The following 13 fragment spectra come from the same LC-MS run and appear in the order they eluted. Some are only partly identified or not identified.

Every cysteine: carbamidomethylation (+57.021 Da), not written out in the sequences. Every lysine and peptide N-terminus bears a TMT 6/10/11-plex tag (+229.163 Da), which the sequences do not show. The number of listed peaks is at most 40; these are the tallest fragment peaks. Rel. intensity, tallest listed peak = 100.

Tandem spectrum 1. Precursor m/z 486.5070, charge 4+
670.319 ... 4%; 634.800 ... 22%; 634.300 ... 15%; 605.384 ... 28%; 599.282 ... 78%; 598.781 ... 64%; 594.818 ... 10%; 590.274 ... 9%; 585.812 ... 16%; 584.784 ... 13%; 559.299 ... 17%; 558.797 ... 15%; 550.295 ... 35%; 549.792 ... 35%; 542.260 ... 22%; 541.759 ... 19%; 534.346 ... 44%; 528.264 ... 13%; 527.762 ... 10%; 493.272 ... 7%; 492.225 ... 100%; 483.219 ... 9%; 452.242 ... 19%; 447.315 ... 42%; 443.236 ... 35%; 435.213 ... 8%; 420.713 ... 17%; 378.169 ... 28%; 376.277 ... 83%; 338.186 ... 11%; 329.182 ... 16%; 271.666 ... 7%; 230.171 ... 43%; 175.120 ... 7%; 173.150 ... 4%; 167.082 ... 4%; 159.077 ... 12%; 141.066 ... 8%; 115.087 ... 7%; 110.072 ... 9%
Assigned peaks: 141.07 is AS-H2O internal; 159.08 is AS internal; 230.17 is whole tag; 271.67 is b3-H3PO4²⁺; 329.18 is b4-H3PO4²⁺; 376.28 is y1; 378.17 is b4²⁺; 443.24 is b6-H3PO4²⁺; 447.32 is y2; 483.22 is b6-H2O²⁺; 492.23 is b6²⁺; 534.35 is y3; 541.76 is b7²⁺; 542.26 is b7²⁺ isotope; 549.79 is b8-H3PO4²⁺; 550.30 is b8-H3PO4²⁺ isotope; 598.78 is b8²⁺; 599.28 is b8²⁺ isotope; 605.38 is y4; 634.30 is b9²⁺; 634.80 is b9²⁺ isotope
What it could be:
1) S(ph)RSDIDVNAAASAK (confidence 65%)
2) SRS(ph)DIDVNAAASAK (confidence 30%)
These differ only in where the modification sits.
Source protein: CLIP-associating protein 1 (Clasp1, Q80TV8)
Taxon: Mus musculus
Measured neutral mass: 1941.999 Da

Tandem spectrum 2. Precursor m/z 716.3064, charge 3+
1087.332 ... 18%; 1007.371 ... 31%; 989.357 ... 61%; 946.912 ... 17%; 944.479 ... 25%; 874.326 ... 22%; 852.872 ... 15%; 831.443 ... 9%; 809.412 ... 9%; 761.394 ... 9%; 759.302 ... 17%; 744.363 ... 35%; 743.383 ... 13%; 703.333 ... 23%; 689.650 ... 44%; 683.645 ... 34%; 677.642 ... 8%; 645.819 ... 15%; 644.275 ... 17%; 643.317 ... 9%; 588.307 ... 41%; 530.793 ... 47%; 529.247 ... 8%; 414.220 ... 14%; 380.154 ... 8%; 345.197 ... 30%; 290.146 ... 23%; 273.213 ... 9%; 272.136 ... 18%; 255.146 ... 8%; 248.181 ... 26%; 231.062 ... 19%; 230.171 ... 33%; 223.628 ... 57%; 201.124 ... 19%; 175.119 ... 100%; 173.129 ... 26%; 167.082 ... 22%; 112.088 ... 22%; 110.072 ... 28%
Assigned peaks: 112.09 is Imm-R-NH3; 173.13 is VT-CO internal; 175.12 is y1; 201.12 is VT internal; 223.63 is y3²⁺; 230.17 is whole tag; 231.06 is DD internal; 272.14 is y2-H2O; 290.15 is y2; 345.20 is b1; 414.22 is b2-H3PO4; 529.25 is b3-H3PO4; 530.79 is y9²⁺; 588.31 is y10²⁺; 643.32 is y5-NH3; 644.28 is b4-H3PO4; 645.82 is y11²⁺; 683.65 is prec-H3PO4³⁺; 703.33 is y12²⁺; 743.38 is y6-H2O; 744.36 is y6-NH3; 759.30 is b5-H3PO4; 761.39 is y6; 852.87 is y15-H3PO4²⁺; 874.33 is b6-H3PO4; 944.48 is y8-NH3; 989.36 is b7-H3PO4; 1087.33 is b7
What it could be:
1) DS(ph)DDDDDVTVTVDRDR (confidence 99%)
PTMs: phosphorylation on S2
Source protein: Syntaxin-1A (Stx1a, O35526)
Taxon: Mus musculus
Measured neutral mass: 2145.897 Da

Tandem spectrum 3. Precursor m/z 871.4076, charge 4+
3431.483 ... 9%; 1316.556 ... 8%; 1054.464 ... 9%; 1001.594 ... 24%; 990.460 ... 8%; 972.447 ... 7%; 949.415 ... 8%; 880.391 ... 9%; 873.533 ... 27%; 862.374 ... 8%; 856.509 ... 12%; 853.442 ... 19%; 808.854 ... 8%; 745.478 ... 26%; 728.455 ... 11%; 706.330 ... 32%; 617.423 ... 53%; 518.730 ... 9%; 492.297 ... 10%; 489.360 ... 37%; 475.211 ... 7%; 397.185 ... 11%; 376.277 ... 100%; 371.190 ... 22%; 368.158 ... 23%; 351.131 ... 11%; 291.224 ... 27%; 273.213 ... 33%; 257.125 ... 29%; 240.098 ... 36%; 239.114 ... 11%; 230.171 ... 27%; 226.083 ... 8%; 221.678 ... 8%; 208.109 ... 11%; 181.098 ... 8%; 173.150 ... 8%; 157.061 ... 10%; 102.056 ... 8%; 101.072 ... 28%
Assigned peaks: 101.07 is Imm-Q; 102.06 is Imm-E; 230.17 is whole tag; 257.13 is QQ internal; 376.28 is y1; 489.36 is y2; 617.42 is y3; 706.33 is b4; 728.46 is y4-NH3; 745.48 is y4; 856.51 is y5-NH3; 862.37 is b6-H2O; 873.53 is y5; 880.39 is b6; 949.42 is b7-H3PO4; 1001.59 is y6
What it could be:
1) M(ox)AEESSS(ph)SSSSSSPTAATSQQQQQQQLK (confidence 30%)
2) M(ox)AEESSSSSSSSS(ph)PTAATSQQQQQQQLK (confidence 20%)
3) M(ox)AEESSSSS(ph)SSSSPTAATSQQQQQQQLK (confidence 5%)
4) M(ox)AEESSSSSS(ph)SSSPTAATSQQQQQQQLK (confidence 5%)
These differ only in where the modification sits.
Measured neutral mass: 3481.601 Da

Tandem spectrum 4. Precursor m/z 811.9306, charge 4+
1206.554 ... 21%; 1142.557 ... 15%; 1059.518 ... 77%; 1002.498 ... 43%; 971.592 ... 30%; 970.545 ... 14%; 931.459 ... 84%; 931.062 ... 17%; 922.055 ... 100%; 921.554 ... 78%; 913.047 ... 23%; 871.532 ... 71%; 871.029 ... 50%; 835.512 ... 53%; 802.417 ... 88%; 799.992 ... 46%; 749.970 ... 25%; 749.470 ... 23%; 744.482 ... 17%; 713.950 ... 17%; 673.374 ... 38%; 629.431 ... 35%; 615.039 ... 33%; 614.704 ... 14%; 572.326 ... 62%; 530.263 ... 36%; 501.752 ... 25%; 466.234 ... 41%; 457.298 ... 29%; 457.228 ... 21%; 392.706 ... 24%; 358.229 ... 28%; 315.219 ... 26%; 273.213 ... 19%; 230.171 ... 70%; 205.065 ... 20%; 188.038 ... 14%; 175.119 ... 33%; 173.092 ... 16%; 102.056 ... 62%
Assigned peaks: 102.06 is Imm-E; 173.09 is TA internal; 175.12 is y1; 205.07 is GM(ox) internal; 230.17 is whole tag; 315.22 is y3²⁺; 358.23 is b1; 457.30 is b2; 572.33 is b3; 629.43 is y3; 673.37 is b4; 713.95 is y9-H3PO4²⁺; 749.47 is y10-H3PO4²⁺; 749.97 is y10-H3PO4²⁺ isotope; 799.99 is y11-H3PO4²⁺; 802.42 is b5; 835.51 is y12-H3PO4²⁺; 871.03 is y13-H3PO4²⁺; 871.53 is y13-H3PO4²⁺ isotope; 921.55 is y14-H3PO4²⁺; 922.06 is y14-H3PO4²⁺ isotope; 931.46 is b6; 970.55 is y14²⁺; 1002.50 is b7; 1059.52 is b8; 1142.56 is b9-CH4SO; 1206.55 is b9
What it could be:
1) QVDTEEAGM(ox)VTAATASNVKAS(ph)PKR (confidence 80%)
2) QVDTEEAGM(ox)VTAATAS(ph)NVKASPKR (confidence 15%)
These differ only in where the modification sits.
Source protein: PC4 and SFRS1-interacting protein (Psip1, Q99JF8)
Taxon: Mus musculus
Measured neutral mass: 3243.693 Da

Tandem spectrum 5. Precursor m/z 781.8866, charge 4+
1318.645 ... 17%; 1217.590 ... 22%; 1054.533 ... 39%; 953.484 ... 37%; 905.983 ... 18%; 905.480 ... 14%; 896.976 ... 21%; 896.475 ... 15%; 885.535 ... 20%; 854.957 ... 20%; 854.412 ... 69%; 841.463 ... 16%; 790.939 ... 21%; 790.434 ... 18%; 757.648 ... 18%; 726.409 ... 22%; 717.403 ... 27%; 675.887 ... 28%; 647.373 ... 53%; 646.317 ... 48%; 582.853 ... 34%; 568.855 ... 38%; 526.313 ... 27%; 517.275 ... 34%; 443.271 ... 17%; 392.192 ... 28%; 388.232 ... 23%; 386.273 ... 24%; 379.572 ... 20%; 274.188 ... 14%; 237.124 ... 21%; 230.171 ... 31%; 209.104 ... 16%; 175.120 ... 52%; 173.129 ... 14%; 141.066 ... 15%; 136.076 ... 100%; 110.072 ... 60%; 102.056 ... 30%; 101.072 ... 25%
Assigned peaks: 101.07 is Imm-Q; 102.06 is Imm-E; 110.07 is Imm-H; 136.08 is Imm-Y; 175.12 is y1; 209.10 is AH internal; 230.17 is whole tag; 274.19 is y2; 386.27 is b1; 388.23 is y3; 392.19 is y6²⁺; 443.27 is b6²⁺; 517.28 is y4; 526.31 is b8-H3PO4²⁺; 582.85 is b9-H3PO4²⁺; 646.32 is y5; 647.37 is b10-H3PO4²⁺; 675.89 is b11-H3PO4²⁺; 726.41 is b12-H3PO4²⁺; 790.43 is b13-H3PO4²⁺; 790.94 is b13-H3PO4²⁺ isotope; 854.41 is y7; 854.96 is b14-H3PO4²⁺; 885.54 is b6; 905.48 is b15-H3PO4²⁺; 905.98 is b15-H3PO4²⁺ isotope; 953.48 is y8; 1054.53 is y9; 1217.59 is y10; 1318.65 is y11
What it could be:
1) RPLTTSPS(ph)LEGTQETYTVAHEENVR (confidence 90%)
PTMs: phosphorylation on S8
Source protein: MAPK regulated corepressor interacting protein 2 (Mcrip2, Q9CQB2)
Taxon: Mus musculus
Measured neutral mass: 3123.517 Da

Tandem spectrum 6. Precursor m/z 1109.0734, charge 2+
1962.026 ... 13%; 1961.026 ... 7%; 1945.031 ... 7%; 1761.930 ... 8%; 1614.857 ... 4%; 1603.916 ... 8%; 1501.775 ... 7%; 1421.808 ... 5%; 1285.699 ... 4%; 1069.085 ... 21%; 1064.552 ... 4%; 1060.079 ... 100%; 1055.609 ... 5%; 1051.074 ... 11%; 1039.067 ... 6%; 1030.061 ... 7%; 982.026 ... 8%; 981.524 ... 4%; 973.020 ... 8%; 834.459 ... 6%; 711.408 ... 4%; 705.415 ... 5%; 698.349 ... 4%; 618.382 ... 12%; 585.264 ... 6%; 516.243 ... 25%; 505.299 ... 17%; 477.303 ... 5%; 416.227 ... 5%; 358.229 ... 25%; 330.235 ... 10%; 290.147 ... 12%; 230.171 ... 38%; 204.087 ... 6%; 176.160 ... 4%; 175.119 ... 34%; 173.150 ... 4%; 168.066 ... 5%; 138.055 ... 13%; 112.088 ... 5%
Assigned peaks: 112.09 is Imm-R-NH3; 175.12 is y1; 230.17 is whole tag; 290.15 is y2; 330.24 is a1; 358.23 is b1; 477.30 is a2; 505.30 is b2; 516.24 is y4; 585.26 is y5-H3PO4; 618.38 is b3; 698.35 is y6-H3PO4; 705.42 is b4; 711.41 is b8²⁺; 834.46 is b5; 973.02 is b13-H3PO4²⁺; 1055.61 is y7-H3PO4; 1060.08 is prec-H3PO4²⁺; 1064.55 is b7; 1285.70 is y9-H3PO4; 1421.81 is b8; 1501.78 is y11-H3PO4; 1603.92 is b10-H3PO4; 1614.86 is y12-H3PO4; 1761.93 is y13-H3PO4; 1945.03 is b13-H3PO4
What it could be:
1) QFLSETEKLS(ph)PEDR (confidence 99%)
PTMs: phosphorylation on S10
Source protein: Ubiquitin carboxyl-terminal hydrolase isozyme L1 (Uchl1, Q9R0P9)
Taxon: Mus musculus
Measured neutral mass: 2216.132 Da

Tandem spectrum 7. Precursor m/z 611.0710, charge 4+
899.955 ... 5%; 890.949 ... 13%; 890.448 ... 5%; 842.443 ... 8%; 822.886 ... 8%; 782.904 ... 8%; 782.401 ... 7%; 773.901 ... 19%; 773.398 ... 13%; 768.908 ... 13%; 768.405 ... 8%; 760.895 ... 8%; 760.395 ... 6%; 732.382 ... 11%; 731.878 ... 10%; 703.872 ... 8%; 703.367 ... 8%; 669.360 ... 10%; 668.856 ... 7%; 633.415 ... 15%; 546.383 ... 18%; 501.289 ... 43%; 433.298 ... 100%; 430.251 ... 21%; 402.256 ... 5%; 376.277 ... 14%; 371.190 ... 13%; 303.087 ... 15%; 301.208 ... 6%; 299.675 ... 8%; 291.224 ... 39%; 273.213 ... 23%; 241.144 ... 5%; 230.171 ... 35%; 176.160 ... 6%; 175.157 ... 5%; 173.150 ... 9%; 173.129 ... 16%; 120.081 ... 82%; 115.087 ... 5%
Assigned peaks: 120.08 is Imm-F; 230.17 is whole tag; 273.21 is a1; 301.21 is b1; 376.28 is y1; 402.26 is a2; 430.25 is b2; 433.30 is y2; 501.29 is b3; 546.38 is y3; 633.42 is y4; 668.86 is b10²⁺; 669.36 is b10²⁺ isotope; 703.37 is b11-H3PO4²⁺; 703.87 is b11-H3PO4²⁺ isotope; 731.88 is b12-H3PO4²⁺; 732.38 is b12-H3PO4²⁺ isotope; 768.41 is y12-H3PO4²⁺; 768.91 is y12-H3PO4²⁺ isotope; 782.40 is b13-H3PO4²⁺; 782.90 is b13-H3PO4²⁺ isotope; 822.89 is b13-NH3²⁺
What it could be:
1) AEAPPLQREDS(ph)GTFSLGK (confidence 95%)
PTMs: phosphorylation on S11
Source protein: Interferon-inducible double-stranded RNA-dependent protein kinase activator A (Prkra, Q9WTX2)
Taxon: Mus musculus
Measured neutral mass: 2440.255 Da

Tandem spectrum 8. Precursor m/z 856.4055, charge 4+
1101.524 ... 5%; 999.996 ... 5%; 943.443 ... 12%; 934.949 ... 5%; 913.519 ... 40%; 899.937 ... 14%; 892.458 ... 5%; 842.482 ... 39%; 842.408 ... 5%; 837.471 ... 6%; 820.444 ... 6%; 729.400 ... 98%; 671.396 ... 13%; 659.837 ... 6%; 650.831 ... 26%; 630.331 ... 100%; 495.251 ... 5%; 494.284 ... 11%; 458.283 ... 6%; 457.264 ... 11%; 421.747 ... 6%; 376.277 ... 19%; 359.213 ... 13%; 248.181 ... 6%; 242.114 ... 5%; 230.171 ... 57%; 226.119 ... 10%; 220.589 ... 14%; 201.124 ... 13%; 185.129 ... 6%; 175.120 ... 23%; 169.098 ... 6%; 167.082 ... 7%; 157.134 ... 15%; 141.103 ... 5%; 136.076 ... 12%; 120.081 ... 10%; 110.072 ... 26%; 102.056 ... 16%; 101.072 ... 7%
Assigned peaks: 101.07 is Imm-Q; 102.06 is Imm-E; 110.07 is Imm-H; 157.13 is IA-CO internal; 175.12 is y1; 185.13 is IA internal; 201.12 is LS internal; 230.17 is whole tag; 242.11 is PSG internal; 359.21 is b1; 457.26 is y4-H2O; 458.28 is b2; 630.33 is b4; 659.84 is y12-H3PO4²⁺; 671.40 is y6; 729.40 is b5; 837.47 is y8-H3PO4; 842.48 is b6; 913.52 is b7
What it could be:
1) EVGDVIALSDIS(ph)PSGAADHSQEPS(ph)PVGSRR (confidence 50%)
2) EVGDVIALS(ph)DISPSGAADHSQEPS(ph)PVGSRR (confidence 20%)
3) EVGDVIALSDISPS(ph)GAADHSQEPS(ph)PVGSRR (confidence 10%)
These differ only in where the modification sits.
Measured neutral mass: 3421.593 Da

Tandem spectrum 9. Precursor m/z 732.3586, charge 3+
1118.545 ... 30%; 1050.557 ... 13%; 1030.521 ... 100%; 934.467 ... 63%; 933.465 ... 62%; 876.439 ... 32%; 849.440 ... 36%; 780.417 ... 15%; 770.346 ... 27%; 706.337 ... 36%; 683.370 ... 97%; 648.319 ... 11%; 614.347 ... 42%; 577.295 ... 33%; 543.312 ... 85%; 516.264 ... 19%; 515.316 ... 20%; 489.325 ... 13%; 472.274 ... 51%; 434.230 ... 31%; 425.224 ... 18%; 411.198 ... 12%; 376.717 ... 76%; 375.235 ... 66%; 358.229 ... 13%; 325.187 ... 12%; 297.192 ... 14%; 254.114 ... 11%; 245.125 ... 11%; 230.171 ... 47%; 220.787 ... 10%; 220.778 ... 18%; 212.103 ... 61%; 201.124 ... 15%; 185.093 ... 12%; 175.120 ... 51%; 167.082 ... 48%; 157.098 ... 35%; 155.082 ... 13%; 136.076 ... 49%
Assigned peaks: 155.08 is PG internal; 157.10 is PS-CO internal; 167.08 is PS-H2O internal; 175.12 is y1; 185.09 is PS internal; 201.12 is SL internal; 212.10 is PGG internal; 230.17 is whole tag; 245.13 is y2-NH3; 325.19 is PGGL internal; 358.23 is b1; 375.24 is y3; 472.27 is b2; 515.32 is a3; 543.31 is b3; 577.30 is y5; 614.35 is b4; 683.37 is b5-H3PO4; 706.34 is y6; 780.42 is b6-H3PO4; 876.44 is y8; 933.47 is y9; 934.47 is y9 isotope; 1030.52 is y10
What it could be:
1) QNAAS(ph)PSLSPGGLESDLSR (confidence 95%)
PTMs: phosphorylation on S5
Source protein: Rho GTPase-activating protein 27 (Arhgap27, A2AB59)
Taxon: Mus musculus
Measured neutral mass: 2194.054 Da

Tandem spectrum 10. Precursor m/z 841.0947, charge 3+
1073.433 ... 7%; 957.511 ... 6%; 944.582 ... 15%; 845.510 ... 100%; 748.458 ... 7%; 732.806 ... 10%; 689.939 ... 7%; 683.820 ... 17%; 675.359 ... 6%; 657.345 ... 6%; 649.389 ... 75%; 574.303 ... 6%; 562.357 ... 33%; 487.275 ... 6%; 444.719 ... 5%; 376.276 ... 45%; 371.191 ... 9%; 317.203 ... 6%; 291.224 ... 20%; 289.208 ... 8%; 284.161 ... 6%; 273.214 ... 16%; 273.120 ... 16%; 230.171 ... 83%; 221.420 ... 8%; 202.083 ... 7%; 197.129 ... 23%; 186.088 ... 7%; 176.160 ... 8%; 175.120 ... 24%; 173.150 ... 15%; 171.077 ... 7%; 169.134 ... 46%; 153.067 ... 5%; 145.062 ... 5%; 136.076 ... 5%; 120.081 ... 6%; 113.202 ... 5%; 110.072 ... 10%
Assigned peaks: 145.06 is SG internal; 169.13 is VP-CO internal; 186.09 is NA internal; 197.13 is VP internal; 202.08 is SN internal; 230.17 is whole tag; 273.12 is SNA internal; 284.16 is PVS internal; 289.21 is a1; 317.20 is b1; 376.28 is y1; 487.28 is b3-H3PO4; 562.36 is y2; 574.30 is b4-H3PO4; 649.39 is y3; 675.36 is b5-H3PO4; 748.46 is y4; 845.51 is y5; 944.58 is y6; 1073.43 is b9-H2O
What it could be:
1) STS(ph)STSSGSTSNALVPVSWK (confidence 25%)
2) ST(ph)SSTSSGSTSNALVPVSWK (confidence 20%)
3) STSS(ph)TSSGSTSNALVPVSWK (confidence 15%)
4) STSSTS(ph)SGSTSNALVPVSWK (confidence 10%)
These differ only in where the modification sits.
Measured neutral mass: 2520.262 Da

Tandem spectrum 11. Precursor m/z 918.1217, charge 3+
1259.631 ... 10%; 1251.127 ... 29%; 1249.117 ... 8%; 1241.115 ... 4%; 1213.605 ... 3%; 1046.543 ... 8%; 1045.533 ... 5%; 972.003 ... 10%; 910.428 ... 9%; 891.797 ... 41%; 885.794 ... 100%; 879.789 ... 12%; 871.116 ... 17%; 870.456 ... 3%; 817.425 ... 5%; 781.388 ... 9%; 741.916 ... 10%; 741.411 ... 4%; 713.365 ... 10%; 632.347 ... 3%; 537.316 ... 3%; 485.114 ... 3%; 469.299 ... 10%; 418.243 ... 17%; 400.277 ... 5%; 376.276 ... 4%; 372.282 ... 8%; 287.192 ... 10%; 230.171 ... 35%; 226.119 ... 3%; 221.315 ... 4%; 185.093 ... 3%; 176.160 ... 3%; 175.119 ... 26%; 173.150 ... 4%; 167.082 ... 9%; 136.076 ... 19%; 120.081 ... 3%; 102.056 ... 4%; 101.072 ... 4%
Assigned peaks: 102.06 is Imm-E; 120.08 is Imm-F; 175.12 is y1; 230.17 is whole tag; 287.19 is b1; 372.28 is a2; 400.28 is b2; 418.24 is y4; 469.30 is b3-H3PO4; 713.37 is b5-H3PO4; 741.41 is y11²⁺; 781.39 is y7; 870.46 is y13²⁺; 910.43 is y8
What it could be:
1) GLS(ph)EDTTEETLKESFEGSVR (confidence 95%)
PTMs: phosphorylation on S3
Source protein: Nucleolin (Ncl, P09405)
Taxon: Mus musculus
Measured neutral mass: 2751.343 Da

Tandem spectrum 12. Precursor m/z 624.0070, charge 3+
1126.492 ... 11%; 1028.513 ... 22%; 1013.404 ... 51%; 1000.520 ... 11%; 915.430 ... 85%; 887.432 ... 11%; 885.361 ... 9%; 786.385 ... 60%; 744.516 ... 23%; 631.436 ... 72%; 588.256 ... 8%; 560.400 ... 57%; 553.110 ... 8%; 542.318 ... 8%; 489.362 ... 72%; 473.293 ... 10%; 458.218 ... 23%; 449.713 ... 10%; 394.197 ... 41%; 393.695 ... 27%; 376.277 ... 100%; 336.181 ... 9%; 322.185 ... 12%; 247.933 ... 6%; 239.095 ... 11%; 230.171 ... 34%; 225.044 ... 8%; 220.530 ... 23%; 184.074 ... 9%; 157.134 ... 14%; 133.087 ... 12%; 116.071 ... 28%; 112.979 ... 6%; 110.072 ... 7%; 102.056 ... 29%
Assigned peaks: 102.06 is Imm-E; 230.17 is whole tag; 376.28 is y1; 473.29 is b3; 489.36 is y2; 542.32 is b4-H3PO4; 560.40 is y3; 631.44 is y4; 744.52 is y5; 786.39 is b6-H3PO4; 915.43 is b7-H3PO4; 1013.40 is b7; 1028.51 is b8-H3PO4; 1126.49 is b8
What it could be:
1) GSVS(ph)EDELIAAIK (confidence 95%)
PTMs: phosphorylation on S4
Source protein: Reticulon-1 (Rtn1, Q8K0T0)
Taxon: Mus musculus
Measured neutral mass: 1868.999 Da

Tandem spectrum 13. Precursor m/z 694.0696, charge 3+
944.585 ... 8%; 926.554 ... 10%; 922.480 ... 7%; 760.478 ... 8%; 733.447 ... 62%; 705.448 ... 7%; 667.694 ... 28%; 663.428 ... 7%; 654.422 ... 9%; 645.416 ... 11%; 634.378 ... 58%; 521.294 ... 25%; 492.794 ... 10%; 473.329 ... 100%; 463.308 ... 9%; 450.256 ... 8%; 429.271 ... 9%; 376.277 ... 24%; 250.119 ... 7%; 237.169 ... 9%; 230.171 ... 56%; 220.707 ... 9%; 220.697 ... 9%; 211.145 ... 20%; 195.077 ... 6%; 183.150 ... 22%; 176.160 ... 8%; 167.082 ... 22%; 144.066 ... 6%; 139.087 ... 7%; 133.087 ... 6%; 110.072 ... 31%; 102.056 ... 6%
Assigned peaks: 183.15 is PI-CO internal; 211.15 is PI internal; 230.17 is whole tag; 237.17 is y2²⁺; 376.28 is y1; 450.26 is b2; 473.33 is y2; 521.29 is b3; 634.38 is b4; 705.45 is a5; 733.45 is b5; 926.55 is y7-H3PO4
What it could be:
1) GYALVPIIVSPST(ph)PK (confidence 45%)
2) GYALVPIIVS(ph)PSTPK (confidence 35%)
3) GYALVPIIVSPS(ph)TPK (confidence 15%)
These differ only in where the modification sits.
Source protein: TATA element modulatory factor (Tmf1, B9EKI3)
Taxon: Mus musculus
Measured neutral mass: 2079.187 Da

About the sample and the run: This sample is of Mus musculus origin. The sample: method: TMT labelled, phosphopeptide enrichment, LC-MS/MS. The peptides result from digestion with trypsin. Dissociation method: HCD.